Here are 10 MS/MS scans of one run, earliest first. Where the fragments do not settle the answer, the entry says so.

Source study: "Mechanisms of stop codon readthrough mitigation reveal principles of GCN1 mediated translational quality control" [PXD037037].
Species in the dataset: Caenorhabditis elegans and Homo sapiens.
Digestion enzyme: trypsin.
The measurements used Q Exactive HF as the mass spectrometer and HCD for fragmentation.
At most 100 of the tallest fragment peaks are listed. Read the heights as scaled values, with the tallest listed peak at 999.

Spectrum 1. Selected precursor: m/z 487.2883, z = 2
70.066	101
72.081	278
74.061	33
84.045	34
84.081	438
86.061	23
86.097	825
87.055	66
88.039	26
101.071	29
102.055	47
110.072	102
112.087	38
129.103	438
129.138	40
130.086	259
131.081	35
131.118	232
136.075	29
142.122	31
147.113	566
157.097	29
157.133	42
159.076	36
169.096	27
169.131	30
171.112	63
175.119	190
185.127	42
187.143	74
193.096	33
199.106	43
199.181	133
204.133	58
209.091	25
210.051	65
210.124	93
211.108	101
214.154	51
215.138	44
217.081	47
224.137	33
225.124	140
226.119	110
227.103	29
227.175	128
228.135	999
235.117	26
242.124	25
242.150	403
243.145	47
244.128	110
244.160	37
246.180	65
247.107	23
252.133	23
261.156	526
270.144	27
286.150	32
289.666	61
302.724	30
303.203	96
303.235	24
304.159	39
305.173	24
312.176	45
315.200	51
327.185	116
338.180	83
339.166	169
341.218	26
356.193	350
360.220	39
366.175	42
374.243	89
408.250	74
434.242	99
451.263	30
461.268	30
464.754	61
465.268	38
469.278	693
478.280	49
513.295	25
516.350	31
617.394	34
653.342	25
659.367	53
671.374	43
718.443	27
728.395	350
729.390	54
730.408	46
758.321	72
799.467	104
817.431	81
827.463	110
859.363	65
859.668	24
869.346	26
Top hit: [Dimethyl]-KSAPTTGGVK - tentative; else K[Dimethyl]SAPTTGGVK - doubtful
Annotated peaks under the best match:
ion	m/z
y1	147.11
y2	246.18
y3	303.20
y4	360.22
y5	461.27
y7	659.37
y8	730.41
y9	817.43
b1	157.13
b3	315.20
b5	513.30
b7	671.37
b8	728.40
b9	827.46
y1-H2O	129.10
y1-NH3	130.09
b7-H2O++	327.19
b8-NH3++	356.19
a1	129.14
a9	799.47
precursor-H2O++	478.28
int(APT-H2O)	252.13
int(APT)	270.14
Imm-P	70.07
Imm-V	72.08
Imm-T	74.06
Imm-K-NH3	84.08

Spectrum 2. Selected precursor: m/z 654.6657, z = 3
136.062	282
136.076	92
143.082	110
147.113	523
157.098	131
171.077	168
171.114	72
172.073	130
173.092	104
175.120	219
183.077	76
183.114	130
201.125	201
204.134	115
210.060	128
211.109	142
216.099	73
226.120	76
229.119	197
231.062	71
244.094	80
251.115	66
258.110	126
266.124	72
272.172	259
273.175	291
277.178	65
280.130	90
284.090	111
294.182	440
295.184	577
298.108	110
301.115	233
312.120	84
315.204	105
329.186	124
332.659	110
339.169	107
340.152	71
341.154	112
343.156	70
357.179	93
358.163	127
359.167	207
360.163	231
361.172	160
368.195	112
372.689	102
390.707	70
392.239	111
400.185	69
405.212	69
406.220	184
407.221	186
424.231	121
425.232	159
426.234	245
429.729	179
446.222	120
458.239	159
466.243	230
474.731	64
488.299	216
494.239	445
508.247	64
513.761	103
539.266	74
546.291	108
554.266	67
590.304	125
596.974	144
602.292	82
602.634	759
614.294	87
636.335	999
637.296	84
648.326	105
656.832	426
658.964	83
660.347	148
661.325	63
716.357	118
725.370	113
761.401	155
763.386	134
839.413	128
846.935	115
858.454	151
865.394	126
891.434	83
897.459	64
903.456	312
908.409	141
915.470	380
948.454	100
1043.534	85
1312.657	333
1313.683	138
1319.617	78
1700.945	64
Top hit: GVP[Oxidation]GSVHP[Oxidation]GVQGPTGDQGRK - fairly confident
Modified residues: oxidation on P3 and oxidation on P8
Theoretical neutral mass: 1960.9715 Da
Protein: COLlagen structural (dpy-14, G5EEB6)
Position in protein: 267-286
Annotated peaks:
ion	m/z
y1	147.11
y4	488.30
y6	660.35
y7	761.40
y8	858.45
y8++	429.73
y9	915.47
y9++	458.24
y10	1043.53
y13	1312.66
y13++	656.83
y14++	725.37
y17++	846.94
y18++	903.46
b2	157.10
b8	763.39
y7-NH3++	372.69
y9-H2O	897.46
y10-NH3++	513.76
y13-NH3++	648.33
y14-H2O++	716.36
int(P[Oxidation]GS)	258.11
int(GDQ)	301.12
int(VP[Oxidation]GS)	357.18
int(P[Oxidation]GSVH)	494.24

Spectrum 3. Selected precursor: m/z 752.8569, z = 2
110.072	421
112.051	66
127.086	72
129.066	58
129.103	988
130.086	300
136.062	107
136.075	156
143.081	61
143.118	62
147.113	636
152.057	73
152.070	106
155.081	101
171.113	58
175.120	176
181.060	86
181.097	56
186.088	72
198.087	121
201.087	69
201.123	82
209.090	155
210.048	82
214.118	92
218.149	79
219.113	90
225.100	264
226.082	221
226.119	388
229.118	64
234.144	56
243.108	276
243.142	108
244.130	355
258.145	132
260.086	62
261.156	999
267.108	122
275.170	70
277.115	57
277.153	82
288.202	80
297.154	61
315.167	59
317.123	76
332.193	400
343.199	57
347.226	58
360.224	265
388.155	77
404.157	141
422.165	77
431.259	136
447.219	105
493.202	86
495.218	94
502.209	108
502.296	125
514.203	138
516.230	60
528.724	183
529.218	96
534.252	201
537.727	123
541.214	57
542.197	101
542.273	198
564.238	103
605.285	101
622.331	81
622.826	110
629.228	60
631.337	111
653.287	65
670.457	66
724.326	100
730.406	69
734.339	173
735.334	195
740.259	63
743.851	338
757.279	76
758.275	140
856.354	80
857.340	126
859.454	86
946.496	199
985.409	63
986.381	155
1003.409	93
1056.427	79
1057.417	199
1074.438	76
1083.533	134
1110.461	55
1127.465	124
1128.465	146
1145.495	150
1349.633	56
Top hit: no reliable match

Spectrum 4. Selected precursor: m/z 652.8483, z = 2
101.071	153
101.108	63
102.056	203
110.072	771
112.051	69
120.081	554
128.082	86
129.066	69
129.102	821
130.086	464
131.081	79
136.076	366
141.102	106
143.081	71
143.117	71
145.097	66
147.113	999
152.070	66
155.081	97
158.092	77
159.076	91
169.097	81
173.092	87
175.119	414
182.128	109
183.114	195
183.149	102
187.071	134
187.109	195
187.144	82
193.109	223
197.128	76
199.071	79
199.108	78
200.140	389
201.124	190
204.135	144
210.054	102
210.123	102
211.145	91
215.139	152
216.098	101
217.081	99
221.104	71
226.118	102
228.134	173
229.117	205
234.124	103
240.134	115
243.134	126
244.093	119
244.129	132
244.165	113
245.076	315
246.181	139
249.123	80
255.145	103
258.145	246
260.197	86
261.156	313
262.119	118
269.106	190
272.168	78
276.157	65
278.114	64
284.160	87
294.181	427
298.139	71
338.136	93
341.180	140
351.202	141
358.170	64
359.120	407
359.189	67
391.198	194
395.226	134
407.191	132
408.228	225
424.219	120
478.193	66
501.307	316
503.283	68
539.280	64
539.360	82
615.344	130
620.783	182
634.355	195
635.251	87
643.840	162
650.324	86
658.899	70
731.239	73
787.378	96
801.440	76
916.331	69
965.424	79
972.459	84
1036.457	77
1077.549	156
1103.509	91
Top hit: QVFEK[Carboxymethyl]NPGTVK - leaning
Annotated peaks:
ion	m/z
y1	147.11
y2	246.18
y5	501.31
y6	615.34
y7	801.44
y9	1077.55
y9++	539.28
b2	228.13
y1-H2O	129.10
y1-NH3	130.09
b2-H2O	210.12
b3-NH3	358.17
a1	101.07
a2	200.14
precursor-H2O++	643.84
int(GTV-H2O)	240.13
int(GTV)	258.15
Imm-K	101.11
Imm-E	102.06
Imm-F	120.08

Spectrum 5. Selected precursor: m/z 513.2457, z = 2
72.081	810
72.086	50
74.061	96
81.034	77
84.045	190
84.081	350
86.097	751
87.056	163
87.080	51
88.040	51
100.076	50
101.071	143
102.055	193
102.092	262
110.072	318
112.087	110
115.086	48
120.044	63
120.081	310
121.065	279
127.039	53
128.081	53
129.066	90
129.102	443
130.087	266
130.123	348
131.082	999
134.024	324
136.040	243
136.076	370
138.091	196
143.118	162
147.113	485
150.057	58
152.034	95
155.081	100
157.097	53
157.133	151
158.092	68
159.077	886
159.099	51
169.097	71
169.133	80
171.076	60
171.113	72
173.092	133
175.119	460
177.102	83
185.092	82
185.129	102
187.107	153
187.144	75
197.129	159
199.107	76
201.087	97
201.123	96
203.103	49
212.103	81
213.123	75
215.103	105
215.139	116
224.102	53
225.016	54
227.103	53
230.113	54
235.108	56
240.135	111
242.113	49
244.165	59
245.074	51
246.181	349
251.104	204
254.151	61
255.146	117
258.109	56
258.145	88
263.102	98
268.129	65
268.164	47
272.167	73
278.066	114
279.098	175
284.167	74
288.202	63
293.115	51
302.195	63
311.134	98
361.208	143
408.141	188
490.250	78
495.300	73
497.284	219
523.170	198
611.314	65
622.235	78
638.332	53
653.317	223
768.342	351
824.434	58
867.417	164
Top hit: SAVDYEDVK - confident
Modified residues: none
Theoretical neutral mass: 1024.4713 Da
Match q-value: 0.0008
Protein: Vacuolar protein sorting-associated protein VTA1 homolog (CELE_T23G11.7, O45812)
Position in protein: 288-296
Annotated peaks:
ion	m/z
y1	147.11
y2	246.18
y3	361.21
y4	490.25
y5	653.32
y6	768.34
y7	867.42
b2	159.08
b3	258.15
y1-H2O	129.10
y1-NH3	130.09
b3-H2O	240.14
a2	131.08
int(DYE)	408.14
int(DYED)	523.17
Imm-V	72.08
Imm-E-H2O	84.05
Imm-K-NH3	84.08
Imm-D	88.04
Imm-E	102.06
Imm-Y	136.08

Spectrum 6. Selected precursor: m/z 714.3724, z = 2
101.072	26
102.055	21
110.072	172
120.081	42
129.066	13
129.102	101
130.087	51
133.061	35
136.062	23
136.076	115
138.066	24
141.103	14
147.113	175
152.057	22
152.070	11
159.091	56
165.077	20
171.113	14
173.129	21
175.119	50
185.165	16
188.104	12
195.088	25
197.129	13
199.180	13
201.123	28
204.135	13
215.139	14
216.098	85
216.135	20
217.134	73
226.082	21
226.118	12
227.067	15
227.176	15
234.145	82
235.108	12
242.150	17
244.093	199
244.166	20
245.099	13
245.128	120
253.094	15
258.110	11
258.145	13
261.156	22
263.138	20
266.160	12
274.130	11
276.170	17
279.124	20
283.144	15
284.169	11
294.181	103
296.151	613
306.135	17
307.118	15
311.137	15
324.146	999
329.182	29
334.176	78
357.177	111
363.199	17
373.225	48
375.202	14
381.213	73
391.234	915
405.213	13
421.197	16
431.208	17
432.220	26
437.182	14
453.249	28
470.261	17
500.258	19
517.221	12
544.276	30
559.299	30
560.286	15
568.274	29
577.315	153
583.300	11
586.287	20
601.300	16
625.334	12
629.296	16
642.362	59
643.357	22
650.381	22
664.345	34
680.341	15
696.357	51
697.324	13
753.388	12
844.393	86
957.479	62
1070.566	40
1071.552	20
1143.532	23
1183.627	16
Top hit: DQLLISQEHSTR with an M+1 precursor - fairly confident
Modified residues: none
Theoretical neutral mass: 1425.7212 Da
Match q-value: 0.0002
Protein: Cubilin homolog (cubn-1, Q20911)
Position in protein: 3184-3195
Annotated peaks:
ion	m/z
y1	175.12
y2	276.17
y3	363.20
y4	500.26
y5	629.30
y7	844.39
y8	957.48
y9	1070.57
b2	244.09
b3	357.18
b4	470.26
b2-H2O	226.08
b2-NH3	227.07
a2	216.10
a3	329.18
Imm-Q	101.07
Imm-E	102.06
Imm-H	110.07

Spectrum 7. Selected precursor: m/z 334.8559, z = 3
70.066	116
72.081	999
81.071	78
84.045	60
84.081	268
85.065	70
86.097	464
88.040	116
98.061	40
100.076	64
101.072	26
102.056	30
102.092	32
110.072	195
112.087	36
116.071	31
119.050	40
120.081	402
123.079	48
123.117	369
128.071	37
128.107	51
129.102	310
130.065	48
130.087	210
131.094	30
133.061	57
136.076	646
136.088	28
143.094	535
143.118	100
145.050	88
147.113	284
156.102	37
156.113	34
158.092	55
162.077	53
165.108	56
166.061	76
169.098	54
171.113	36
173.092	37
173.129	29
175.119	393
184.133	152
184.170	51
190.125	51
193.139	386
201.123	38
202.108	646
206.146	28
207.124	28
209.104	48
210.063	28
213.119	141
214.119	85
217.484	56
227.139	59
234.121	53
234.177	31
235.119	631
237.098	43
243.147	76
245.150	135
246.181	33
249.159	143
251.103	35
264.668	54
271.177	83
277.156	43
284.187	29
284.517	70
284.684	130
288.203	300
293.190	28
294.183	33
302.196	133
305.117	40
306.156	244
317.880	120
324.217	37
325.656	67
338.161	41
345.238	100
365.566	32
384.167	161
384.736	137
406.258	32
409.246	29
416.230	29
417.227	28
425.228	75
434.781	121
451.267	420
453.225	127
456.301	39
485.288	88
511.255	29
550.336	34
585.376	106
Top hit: PHAFVYIR - confident
Modified residues: none
Theoretical neutral mass: 1001.5447 Da
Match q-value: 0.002
Protein: Vitellogenin-6 (vit-6, P18948)
Position in protein: 797-804
Annotated peaks:
ion	m/z
y1	175.12
y2	288.20
y3	451.27
y4	550.34
b2	235.12
b3	306.16
b4	453.23
y1-NH3	158.09
y2-NH3	271.18
a2	207.12
a4	425.23
int(HA)	209.10
int(YI-CO)	249.16
int(YI)	277.16
Imm-P	70.07
Imm-V	72.08
Imm-L/I	86.10
Imm-H	110.07
Imm-R-NH3	112.09
Imm-F	120.08
Imm-Y	136.08

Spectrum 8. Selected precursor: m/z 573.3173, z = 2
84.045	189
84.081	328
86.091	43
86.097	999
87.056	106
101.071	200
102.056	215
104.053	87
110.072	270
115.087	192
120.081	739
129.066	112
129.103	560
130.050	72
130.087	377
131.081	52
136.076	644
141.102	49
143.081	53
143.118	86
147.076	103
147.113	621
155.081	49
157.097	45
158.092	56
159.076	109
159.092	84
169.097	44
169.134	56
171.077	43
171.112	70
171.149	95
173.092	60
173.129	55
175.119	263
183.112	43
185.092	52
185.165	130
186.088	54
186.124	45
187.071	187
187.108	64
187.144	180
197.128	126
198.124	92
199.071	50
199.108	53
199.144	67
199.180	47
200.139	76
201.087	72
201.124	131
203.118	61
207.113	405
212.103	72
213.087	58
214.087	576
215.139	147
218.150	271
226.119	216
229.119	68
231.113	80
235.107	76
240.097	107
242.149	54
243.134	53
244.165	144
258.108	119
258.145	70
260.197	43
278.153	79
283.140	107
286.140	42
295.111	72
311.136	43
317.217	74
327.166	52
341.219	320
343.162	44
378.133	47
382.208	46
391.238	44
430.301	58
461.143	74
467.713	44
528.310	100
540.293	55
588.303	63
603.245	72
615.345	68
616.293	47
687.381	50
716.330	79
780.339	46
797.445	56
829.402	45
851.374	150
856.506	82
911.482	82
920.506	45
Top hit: PQTM[Oxidation]ELLVAK - confident
Modified residues: oxidation on M4
Theoretical neutral mass: 1144.6162 Da
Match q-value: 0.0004
Protein: NCAM (Neural cell adhesion molecule) homolog (ncam-1, Q8MQ86)
Position in protein: 634-643
Annotated peaks:
ion	m/z
y1	147.11
y2	218.15
y3	317.22
y4	430.30
y8	920.51
b2	226.12
b3	327.17
b5	603.25
b6	716.33
b7	829.40
y1-H2O	129.10
y1-NH3	130.09
y2-H2O	200.14
y2-NH3	201.12
a2	198.12
int(TM[Oxidation]E)	378.13
Imm-E-H2O	84.05
Imm-K-NH3	84.08
Imm-L/I	86.10
Imm-Q	101.07
Imm-E	102.06
Imm-M	104.05

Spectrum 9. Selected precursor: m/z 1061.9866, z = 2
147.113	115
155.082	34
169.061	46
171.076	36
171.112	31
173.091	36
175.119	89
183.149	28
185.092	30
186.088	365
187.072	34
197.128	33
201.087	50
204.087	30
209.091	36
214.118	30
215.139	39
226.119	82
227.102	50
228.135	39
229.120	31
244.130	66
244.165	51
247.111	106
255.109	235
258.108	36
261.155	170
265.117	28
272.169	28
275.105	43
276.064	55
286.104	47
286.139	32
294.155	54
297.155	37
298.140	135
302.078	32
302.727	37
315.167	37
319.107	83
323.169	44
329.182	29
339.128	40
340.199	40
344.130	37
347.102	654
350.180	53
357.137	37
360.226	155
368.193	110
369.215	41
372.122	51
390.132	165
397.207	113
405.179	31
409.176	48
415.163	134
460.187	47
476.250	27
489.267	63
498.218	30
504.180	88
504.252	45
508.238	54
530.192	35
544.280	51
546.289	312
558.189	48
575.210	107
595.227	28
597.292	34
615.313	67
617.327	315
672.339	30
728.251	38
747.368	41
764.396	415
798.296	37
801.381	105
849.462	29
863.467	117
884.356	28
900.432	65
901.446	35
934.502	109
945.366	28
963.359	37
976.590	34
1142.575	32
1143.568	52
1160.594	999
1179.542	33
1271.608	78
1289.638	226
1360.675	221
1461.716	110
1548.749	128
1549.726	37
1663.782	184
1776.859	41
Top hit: AN[Deamidated]C[Carbamidomethyl]IDSTAEPEAVFAGEVNK - confident
Modified residues: deamidation on N2 and carbamidomethylation on C3
Theoretical neutral mass: 2121.9525 Da
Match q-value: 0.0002
Protein: rRNA 2'-O-methyltransferase fibrillarin (fib-1, Q22053)
Position in protein: 297-316
Annotated peaks:
ion	m/z
y1	147.11
y2	261.16
y3	360.23
y4	489.27
y5	546.29
y6	617.33
y7	764.40
y8	863.47
y9	934.50
y11	1160.59
y12	1289.64
y13	1360.68
y14	1461.72
y15	1548.75
y16	1663.78
y17	1776.86
b2	187.07
b3	347.10
b4	460.19
b5	575.21
b9	963.36
y2-NH3	244.13
y7-NH3	747.37
y11-H2O	1142.58
y11-NH3	1143.57
b2-H2O	169.06
b5-NH3	558.19
b9-H2O	945.37
a3	319.11
int(TA-H2O)	155.08
int(AV)	171.11
int(TA)	173.09
int(AE)	201.09
int(EP-H2O)	209.09
int(VN)	214.12
int(EP)	227.10
int(ID)	229.12
int(AGE)	258.11
int(N[Deamidated]C[Carbamidomethyl])	276.06
int(GEV)	286.14
int(AEP)	298.14
int(PEAV)	397.21
int(FAGE)	405.18
int(N[Deamidated]C[Carbamidomethyl]ID)	504.18
int(PEAVF)	544.28
int(PEAVFA)	615.31

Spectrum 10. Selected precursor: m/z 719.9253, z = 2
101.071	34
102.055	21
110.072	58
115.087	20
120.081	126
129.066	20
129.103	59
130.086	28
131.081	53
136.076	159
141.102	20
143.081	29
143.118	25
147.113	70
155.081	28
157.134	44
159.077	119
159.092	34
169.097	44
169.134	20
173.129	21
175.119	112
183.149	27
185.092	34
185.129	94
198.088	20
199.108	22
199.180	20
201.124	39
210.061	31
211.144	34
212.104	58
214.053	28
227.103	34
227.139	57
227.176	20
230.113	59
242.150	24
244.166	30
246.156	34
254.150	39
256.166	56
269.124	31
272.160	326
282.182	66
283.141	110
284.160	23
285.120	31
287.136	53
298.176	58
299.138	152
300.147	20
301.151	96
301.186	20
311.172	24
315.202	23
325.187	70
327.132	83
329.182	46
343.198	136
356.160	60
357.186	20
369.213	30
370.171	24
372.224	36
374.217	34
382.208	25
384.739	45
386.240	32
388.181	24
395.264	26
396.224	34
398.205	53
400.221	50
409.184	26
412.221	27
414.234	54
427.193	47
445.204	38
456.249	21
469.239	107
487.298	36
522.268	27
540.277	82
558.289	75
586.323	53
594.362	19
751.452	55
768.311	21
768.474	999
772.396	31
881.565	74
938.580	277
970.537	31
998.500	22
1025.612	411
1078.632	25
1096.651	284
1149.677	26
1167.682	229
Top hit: SAIAASGIPALLQAR - confident
Modified residues: none
Theoretical neutral mass: 1437.8304 Da
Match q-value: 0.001
Protein: Large ribosomal subunit protein uL4 (rpl-4, O02056)
Position in protein: 125-139
Annotated peaks:
ion	m/z
y1	175.12
y2	246.16
y3	374.22
y4	487.30
y7	768.47
y7++	384.74
y8	881.57
y9	938.58
y10	1025.61
y11	1096.65
y12	1167.68
b2	159.08
b3	272.16
b4	343.20
b5	414.23
b7	558.29
y3-NH3	357.19
y7-NH3	751.45
y11-H2O	1078.63
y12-H2O	1149.68
b3-H2O	254.15
b4-H2O	325.19
b5-H2O	396.22
b7-H2O	540.28
a2	131.08
a3	244.17
a4	315.20
a5	386.24
int(AA-CO)	115.09
int(PA-CO)	141.10
int(AA)	143.08
int(AI-CO)	157.13
int(PA)	169.10
int(IP-CO)	183.15
int(AI)	185.13
int(LL-CO)	199.18
int(IP)	211.14
int(AAS-H2O)	212.10
int(LL)	227.18
int(AAS)	230.11
int(LQ)	242.15
int(AIA)	256.17
int(IPA)	282.18
int(AASG)	287.14
int(ASGI)	329.18
int(IPAL)	395.26
int(PALLQA)	594.36
Imm-Q	101.07